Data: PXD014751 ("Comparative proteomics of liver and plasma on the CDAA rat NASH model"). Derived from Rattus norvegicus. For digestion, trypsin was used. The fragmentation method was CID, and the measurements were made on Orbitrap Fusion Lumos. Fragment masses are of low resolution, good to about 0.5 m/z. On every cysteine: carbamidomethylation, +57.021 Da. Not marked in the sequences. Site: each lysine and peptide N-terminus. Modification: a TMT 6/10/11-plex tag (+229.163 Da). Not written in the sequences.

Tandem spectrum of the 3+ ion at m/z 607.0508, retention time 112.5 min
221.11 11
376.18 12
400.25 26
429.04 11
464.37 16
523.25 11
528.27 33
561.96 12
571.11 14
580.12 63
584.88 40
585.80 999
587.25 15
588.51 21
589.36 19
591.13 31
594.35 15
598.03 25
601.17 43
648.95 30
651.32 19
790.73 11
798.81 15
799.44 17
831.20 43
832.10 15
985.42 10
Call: IKINQIQM(+15.99)K - 90%
Elemental formula: C73[13C]12H150N17[15N]3O20S
Theoretical neutral mass: 1818.1370 Da
Precursor error: -3.5 ppm
Matched intensity: 9%
Bonds covered: 3 of 8
Observed mass: 1818.131 Da
Labelled peaks: b5 2+ (528.27); b6 2+ (584.88); b7 2+ (648.95); prec-H2O 3+ (601.17)